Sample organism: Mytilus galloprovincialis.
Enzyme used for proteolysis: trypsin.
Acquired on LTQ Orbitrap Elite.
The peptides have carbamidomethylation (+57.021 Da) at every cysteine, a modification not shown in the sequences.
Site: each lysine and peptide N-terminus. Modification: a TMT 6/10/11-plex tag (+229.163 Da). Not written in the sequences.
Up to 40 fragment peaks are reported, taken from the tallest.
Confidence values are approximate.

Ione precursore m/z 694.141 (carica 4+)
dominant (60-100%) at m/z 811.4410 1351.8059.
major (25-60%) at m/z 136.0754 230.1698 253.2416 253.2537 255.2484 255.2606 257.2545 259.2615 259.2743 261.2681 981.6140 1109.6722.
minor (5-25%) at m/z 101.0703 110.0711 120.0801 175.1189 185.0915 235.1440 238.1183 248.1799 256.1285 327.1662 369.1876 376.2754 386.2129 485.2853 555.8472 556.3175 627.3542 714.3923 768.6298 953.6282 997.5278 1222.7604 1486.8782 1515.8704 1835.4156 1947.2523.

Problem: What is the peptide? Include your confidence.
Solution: KAVSHQLEYVYSVPSAAVPNR
How sure: confident, 99%

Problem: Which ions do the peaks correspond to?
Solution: immonium Q 101.0703, immonium H 110.0711, immonium Y 136.0754, y1 175.1189, int PS 185.0915, tag ion 230.1698, int PSA-H2O 238.1183, int PSA 256.1285, int PSAA 327.1662, y3-NH3 369.1876, y3 386.2129, y4 485.2853, y5 556.3175, y6 627.3542, y7 714.3923, y8 811.4410, a5 953.6282, b5 981.6140, y10 997.5278, b6 1109.6722, b7 1222.7604, b8 1351.8059

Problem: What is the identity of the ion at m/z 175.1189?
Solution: The ion y1 accounts for m/z 175.1189: the last residue (R), charge 1+.

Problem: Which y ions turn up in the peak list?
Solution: y1, y3, y4, y5, y6, y7, y8 and y10.

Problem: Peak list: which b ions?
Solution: b5, b6, b7 and b8.